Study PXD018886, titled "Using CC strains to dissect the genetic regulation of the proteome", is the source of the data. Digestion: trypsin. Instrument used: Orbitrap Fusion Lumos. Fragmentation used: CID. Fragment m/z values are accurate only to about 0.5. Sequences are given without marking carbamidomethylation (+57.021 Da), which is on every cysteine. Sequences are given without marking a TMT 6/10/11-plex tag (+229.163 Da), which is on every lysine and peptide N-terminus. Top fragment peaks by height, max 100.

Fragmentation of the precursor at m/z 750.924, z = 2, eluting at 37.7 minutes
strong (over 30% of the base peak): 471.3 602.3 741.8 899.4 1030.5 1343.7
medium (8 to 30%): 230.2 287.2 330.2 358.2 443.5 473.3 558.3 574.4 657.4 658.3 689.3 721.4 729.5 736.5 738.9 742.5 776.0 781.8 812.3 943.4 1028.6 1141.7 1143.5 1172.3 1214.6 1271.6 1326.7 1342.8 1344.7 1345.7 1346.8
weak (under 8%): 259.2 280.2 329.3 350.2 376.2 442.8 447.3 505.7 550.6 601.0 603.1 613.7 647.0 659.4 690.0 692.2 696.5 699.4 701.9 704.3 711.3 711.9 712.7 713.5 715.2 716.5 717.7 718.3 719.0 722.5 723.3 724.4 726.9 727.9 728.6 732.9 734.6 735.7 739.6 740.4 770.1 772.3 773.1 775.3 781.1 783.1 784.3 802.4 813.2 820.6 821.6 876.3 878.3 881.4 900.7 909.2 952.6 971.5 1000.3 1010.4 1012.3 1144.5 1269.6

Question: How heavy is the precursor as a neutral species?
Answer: 1499.833 Da, from (m/z − 1.00728) × 2.

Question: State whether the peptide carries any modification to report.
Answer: None to report.

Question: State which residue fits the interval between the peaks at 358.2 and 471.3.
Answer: The gap is 113.1, which matches leucine or isoleucine (L/I), residue mass 113.1.

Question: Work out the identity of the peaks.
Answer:
  473.3 y4
  689.3 y6
  802.4 y7
  899.4 y8
  1030.5 y9
  1143.5 y10
  1214.6 y11
  287.2 b1
  358.2 b2
  471.3 b3
  699.4 b5
  1028.6 b8
  1141.7 b9
  1269.6 b10
  1326.7 b11
  1010.4 b8-H2O
  259.2 a1
  330.2 a2
  602.3 y5 or b4
  741.8 parent-H2O++
  1144.5 y10 iso1

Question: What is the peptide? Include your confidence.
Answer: GAIMPISELQGR
How sure: 99%
Alternatives: none